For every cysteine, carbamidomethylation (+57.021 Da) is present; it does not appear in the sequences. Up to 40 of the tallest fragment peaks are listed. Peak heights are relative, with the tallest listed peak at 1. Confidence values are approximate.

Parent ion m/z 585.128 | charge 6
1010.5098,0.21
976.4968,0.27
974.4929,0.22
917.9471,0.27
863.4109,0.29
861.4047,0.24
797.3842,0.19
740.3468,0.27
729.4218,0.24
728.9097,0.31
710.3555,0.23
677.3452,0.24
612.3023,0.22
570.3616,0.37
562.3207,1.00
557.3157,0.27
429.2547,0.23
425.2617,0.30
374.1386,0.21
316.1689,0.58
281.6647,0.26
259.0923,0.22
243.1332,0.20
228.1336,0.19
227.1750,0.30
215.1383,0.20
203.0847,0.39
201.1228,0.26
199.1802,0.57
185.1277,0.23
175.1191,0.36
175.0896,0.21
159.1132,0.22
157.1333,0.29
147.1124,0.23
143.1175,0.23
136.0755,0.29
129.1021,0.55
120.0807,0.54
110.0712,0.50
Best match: MALIQMGSVEEAVQALIELHNHDLGEN(deam)HHLR (very likely, 90%)
Modified residues: deamidation on N27
Calculated mass: 3504.7242 Da
Intensity explained: 67%
Backbone bonds with an ion: 14 of 30
Source protein: Polypyrimidine tract-binding protein 1 (Ptbp1, P17225)
Position in protein: 517-547
Species: Mus musculus
Measured neutral mass: 3504.724 Da
Fragment assignments:
1010.5098,0.21 <unassigned>
976.4968,0.27 <y_8+>
974.4929,0.22 <y_16++>
917.9471,0.27 <y_15++>
863.4109,0.29 <y_7+>
861.4047,0.24 <y_14++>
797.3842,0.19 <unassigned>
740.3468,0.27 <y_12++>
729.4218,0.24 <unassigned>
728.9097,0.31 <unassigned>
710.3555,0.23 <unassigned>
677.3452,0.24 <y_5+>
612.3023,0.22 <y_15+++>
570.3616,0.37 <unassigned>
562.3207,1.00 <y_4+>
557.3157,0.27 <b_5+>
429.2547,0.23 <b_4+>
425.2617,0.30 <y_3+>
374.1386,0.21 <unassigned>
316.1689,0.58 <b_3+>
281.6647,0.26 <y_4++>
259.0923,0.22 <int EE>
243.1332,0.20 <int IE>
228.1336,0.19 <int VQ>
227.1750,0.30 <int LI>
215.1383,0.20 <int IE-CO>
203.0847,0.39 <b_2+>
201.1228,0.26 <unassigned>
199.1802,0.57 <int LI-CO>
185.1277,0.23 <int AL>
175.1191,0.36 <y_1+>
175.0896,0.21 <a_2+>
159.1132,0.22 <unassigned>
157.1333,0.29 <int AL-CO>
147.1124,0.23 <unassigned>
143.1175,0.23 <unassigned>
136.0755,0.29 <unassigned>
129.1021,0.55 <unassigned>
120.0807,0.54 <unassigned>
110.0712,0.50 <imm. H>

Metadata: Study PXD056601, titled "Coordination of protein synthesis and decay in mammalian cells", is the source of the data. The sample material stems from Mus musculus. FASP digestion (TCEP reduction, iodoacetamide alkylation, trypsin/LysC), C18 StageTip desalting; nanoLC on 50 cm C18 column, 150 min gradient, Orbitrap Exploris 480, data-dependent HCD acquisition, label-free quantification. The proteins had been digested by trypsin. Setup: Orbitrap Exploris 480, HCD.